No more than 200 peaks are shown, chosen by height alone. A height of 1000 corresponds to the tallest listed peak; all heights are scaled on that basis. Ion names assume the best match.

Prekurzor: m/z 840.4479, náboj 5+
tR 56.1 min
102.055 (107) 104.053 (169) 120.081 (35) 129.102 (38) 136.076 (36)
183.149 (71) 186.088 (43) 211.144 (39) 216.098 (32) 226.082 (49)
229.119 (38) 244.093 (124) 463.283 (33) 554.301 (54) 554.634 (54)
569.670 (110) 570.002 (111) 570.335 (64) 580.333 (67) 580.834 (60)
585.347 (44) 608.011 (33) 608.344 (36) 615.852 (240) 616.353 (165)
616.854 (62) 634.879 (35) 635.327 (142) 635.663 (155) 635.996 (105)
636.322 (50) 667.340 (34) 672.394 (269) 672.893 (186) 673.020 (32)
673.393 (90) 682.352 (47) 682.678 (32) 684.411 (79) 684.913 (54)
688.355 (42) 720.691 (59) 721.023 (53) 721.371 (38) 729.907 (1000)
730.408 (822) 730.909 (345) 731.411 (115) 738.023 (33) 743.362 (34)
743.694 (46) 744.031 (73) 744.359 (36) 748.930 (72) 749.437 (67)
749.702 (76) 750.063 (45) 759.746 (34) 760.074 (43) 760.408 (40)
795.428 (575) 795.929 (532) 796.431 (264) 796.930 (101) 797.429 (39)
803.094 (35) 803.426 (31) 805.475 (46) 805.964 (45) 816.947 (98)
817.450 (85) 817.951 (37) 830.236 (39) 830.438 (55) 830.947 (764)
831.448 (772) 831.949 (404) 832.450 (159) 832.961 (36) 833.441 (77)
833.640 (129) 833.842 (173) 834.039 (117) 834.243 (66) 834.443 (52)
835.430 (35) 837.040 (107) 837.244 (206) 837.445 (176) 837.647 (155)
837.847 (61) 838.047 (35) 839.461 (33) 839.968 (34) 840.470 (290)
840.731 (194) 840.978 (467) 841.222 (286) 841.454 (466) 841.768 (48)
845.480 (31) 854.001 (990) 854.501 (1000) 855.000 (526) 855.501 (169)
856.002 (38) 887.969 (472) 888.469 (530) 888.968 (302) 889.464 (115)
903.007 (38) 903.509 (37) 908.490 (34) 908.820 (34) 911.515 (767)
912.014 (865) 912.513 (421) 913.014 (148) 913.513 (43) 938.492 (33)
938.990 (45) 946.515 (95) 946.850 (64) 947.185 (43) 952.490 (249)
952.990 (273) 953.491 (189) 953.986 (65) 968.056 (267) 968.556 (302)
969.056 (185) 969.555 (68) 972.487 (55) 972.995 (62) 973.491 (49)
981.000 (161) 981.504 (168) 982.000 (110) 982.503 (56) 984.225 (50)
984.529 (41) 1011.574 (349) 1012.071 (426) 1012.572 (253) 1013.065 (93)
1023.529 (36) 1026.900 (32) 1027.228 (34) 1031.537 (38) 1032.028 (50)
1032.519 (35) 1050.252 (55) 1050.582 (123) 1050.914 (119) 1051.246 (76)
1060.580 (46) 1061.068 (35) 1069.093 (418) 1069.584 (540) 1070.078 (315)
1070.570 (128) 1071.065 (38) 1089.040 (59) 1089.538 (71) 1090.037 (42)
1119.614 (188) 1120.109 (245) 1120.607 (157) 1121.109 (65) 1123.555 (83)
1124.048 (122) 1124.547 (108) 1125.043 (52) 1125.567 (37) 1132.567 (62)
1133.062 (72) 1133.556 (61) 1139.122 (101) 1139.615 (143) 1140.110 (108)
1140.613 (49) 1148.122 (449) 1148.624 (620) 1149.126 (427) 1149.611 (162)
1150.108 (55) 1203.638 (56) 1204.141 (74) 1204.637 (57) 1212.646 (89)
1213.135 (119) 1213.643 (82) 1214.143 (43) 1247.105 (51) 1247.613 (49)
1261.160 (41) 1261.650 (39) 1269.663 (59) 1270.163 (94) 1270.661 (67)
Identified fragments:
- 585.35: y5
- 634.88: y11++
- 684.41: y12++ +V
- 748.93: y13++ +E
- 805.48: y14++ +L
- 854.00: y15++ +P
- 569.67: y15+++
- 911.52: y16++ +D
- 608.01: y16+++
- 968.06: y17++ +I
- 1011.57: y18++ +S
- 1069.09: y19++ +D
- 1119.61: y20++ +T
- 1148.12: y21++ +G
- 1212.65: y22++ +E
- 1269.66: y23++ +N
- 463.28: b8++
- 580.33: b10++ +YA
- 615.85: b11++ +A
- 672.39: b12++ +I
- 729.91: b13++ +D
- 795.43: b14++ +M
- 830.95: b15++ +A
- 554.30: b15+++
- 887.97: b16++ +N
- 952.49: b17++ +E
- 635.33: b17+++
- 981.00: b18++ +G
- 1089.04: b20++ +TD
- 845.48: y15-NH3++
- 903.01: y16-NH3++
- 1060.58: y19-NH3++
- 1139.12: y21-H2O++
- 1203.64: y22-H2O++
- 1261.16: y23-NH3++
- 972.49: b18-NH3++
- 1123.56: b21-H2O++
- 837.04: parent-NH3^5
- 183.15: internal-PL-CO
- 186.09: internal-AN
- 211.14: internal-PL
- 216.10: internal-NE-CO
- 226.08: internal-NE-H2O
- 229.12: internal-ID
- 244.09: internal-NE
- 102.06: imm. E
- 104.05: imm. M
- 136.08: imm. Y
- 554.63: b15+++ 13C
- 570.00: y15+++ 13C
- 570.34: y15+++ 13C2
- 580.83: b10++ 13C
- 608.34: y16+++ 13C
- 616.35: b11++ 13C
- 616.85: b11++ 13C2
- 635.66: b17+++ 13C
- 636.00: b17+++ 13C2
- 672.89: b12++ 13C
- 673.39: b12++ 13C2
- 684.91: y12++ 13C
- 730.41: b13++ 13C
- 730.91: b13++ 13C2
- 731.41: b13++ 13C3
- 749.44: y13++ 13C
- 795.93: b14++ 13C
- 796.43: b14++ 13C2
- 796.93: b14++ 13C3
- 831.45: b15++ 13C
- 831.95: b15++ 13C2
- 832.45: b15++ 13C3
- 837.24: parent-NH3^5 13C
- 837.45: parent-NH3^5 13C2
- 837.65: parent-NH3^5 13C3
- 854.50: y15++ 13C
- 855.00: y15++ 13C2
- 855.50: y15++ 13C3
- 888.47: b16++ 13C
- 888.97: b16++ 13C2
- 889.46: b16++ 13C3
- 903.51: y16-NH3++ 13C
- 912.01: y16++ 13C
- 912.51: y16++ 13C2
- 913.01: y16++ 13C3
- 952.99: b17++ 13C
- 953.49: b17++ 13C2
- 953.99: b17++ 13C3
- 968.56: y17++ 13C
- 969.06: y17++ 13C2
- 969.56: y17++ 13C3
- 973.00: b18-NH3++ 13C
- 973.49: b18-NH3++ 13C2
- 981.50: b18++ 13C
- 982.00: b18++ 13C2
- 982.50: b18++ 13C3
- 1012.07: y18++ 13C
- 1012.57: y18++ 13C2
- 1013.07: y18++ 13C3
- 1089.54: b20++ 13C
- 1090.04: b20++ 13C2
- 1120.11: y20++ 13C
- 1120.61: y20++ 13C2
- 1121.11: y20++ 13C3
- 1124.05: b21-H2O++ 13C
- 1124.55: b21-H2O++ 13C2
- 1125.04: b21-H2O++ 13C3
- 1139.62: y21-H2O++ 13C
- 1140.11: y21-H2O++ 13C2
- 1140.61: y21-H2O++ 13C3
- 1148.62: y21++ 13C
- 1149.13: y21++ 13C2
- 1204.14: y22-H2O++ 13C
- 1204.64: y22-H2O++ 13C2
- 1270.16: y23++ 13C
- 1270.66: y23++ 13C2
Sequence: RSLAERIVYAAIDMANEGTDSIDPLEVITRAIENAKPR [99%]
Formula: C180H301N53O60S | Share of listed intensity explained: 77% | Protein: Small ribosomal subunit protein uS7 (rpsG, B2UMU3) | Organism: Akkermansia muciniphila | Order taken from the database: R1-V8, Y9-A10, I28-E33, N34-R38

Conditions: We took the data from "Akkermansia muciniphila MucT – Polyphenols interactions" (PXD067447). Material from Akkermansia muciniphila ATCC BAA-835 was analysed. Conditions of this sample: strain: MucT (ATCC BAA-835); material: cells; medium: basal medium; treatment: vehicle control; time: 12 h. The protein sample was treated with trypsin for digestion. Spectra from Orbitrap Exploris 480, fragmentation method HCD.